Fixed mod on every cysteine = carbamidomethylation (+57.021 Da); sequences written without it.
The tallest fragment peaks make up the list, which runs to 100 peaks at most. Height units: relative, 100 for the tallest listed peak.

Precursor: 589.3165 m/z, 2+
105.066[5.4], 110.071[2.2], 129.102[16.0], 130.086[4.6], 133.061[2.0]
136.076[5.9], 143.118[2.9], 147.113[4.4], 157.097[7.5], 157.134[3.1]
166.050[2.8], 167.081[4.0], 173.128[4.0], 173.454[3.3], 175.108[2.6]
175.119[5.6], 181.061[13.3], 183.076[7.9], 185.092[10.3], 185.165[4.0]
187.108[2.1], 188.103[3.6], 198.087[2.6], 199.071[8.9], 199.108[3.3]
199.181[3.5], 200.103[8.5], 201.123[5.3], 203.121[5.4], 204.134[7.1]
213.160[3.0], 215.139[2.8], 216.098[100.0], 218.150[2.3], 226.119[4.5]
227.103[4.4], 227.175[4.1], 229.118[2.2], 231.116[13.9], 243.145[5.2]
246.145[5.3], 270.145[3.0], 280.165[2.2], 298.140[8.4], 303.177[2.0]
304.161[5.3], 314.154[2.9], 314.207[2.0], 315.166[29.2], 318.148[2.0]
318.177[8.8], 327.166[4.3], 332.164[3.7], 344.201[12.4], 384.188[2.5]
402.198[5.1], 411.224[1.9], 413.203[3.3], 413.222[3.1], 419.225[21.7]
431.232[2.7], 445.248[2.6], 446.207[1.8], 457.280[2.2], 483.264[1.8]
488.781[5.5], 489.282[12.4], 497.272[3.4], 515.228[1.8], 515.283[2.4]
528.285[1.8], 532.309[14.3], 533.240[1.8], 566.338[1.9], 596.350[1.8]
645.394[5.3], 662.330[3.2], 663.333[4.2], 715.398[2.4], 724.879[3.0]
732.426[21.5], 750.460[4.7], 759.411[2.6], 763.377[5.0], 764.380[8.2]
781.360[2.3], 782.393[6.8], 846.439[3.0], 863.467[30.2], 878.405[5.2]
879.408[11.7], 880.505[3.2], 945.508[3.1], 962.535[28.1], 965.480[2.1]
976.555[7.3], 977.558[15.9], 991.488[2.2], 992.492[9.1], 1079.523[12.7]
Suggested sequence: SQVMSIITNKG
Certainty: near certain, 99%
Mods: none
Chemical formula: C49H88N14O17S
Cleavages seen: 8 of 10
Protein: Oligoribonuclease (SMUL_1947, A0AA86ANY1)
Residues: 331-341
Organism: Sulfurospirillum multivorans
Stretches of unproven order: S1-Q2, K10-G11
Explained peaks:
173.128 internal-SI-CO
187.108 y2-NH3
188.103 a2
198.087 b2-H2O
199.071 b2-NH3
199.181 internal-II-CO
201.123 internal-SI
203.121 internal-VM-CO
204.134 y2
215.139 internal-IT
216.098 b2
227.175 internal-II
231.116 internal-VM
243.145 internal-NK
298.140 b3-NH3
314.154 internal-MSI-H2O
314.207 internal-SII
315.166 b3
318.148 internal-VMS
318.177 y3
332.164 internal-MSI
402.198 y4-NH3
419.225 y4
431.232 internal-VMSI
445.248 internal-MSII
446.207 b4
457.280 internal-ITNK
515.228 b5-H2O
515.283 y5-NH3
532.309 y5
533.240 b5
645.394 y6
715.398 y7-NH3
732.426 y7
759.411 b7
846.439 y8-NH3
863.467 y8
945.508 y9-NH3
962.535 y9

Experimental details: The study covers Sulfurospirillum multivorans and Sulfurospirillum cavolei NBRC 109482. Conditions of this sample: material: cells; extract: crude extract, short SDS gel cleanup. Cleavage enzyme: trypsin. Which instrument and fragmentation? Orbitrap Fusion and HCD.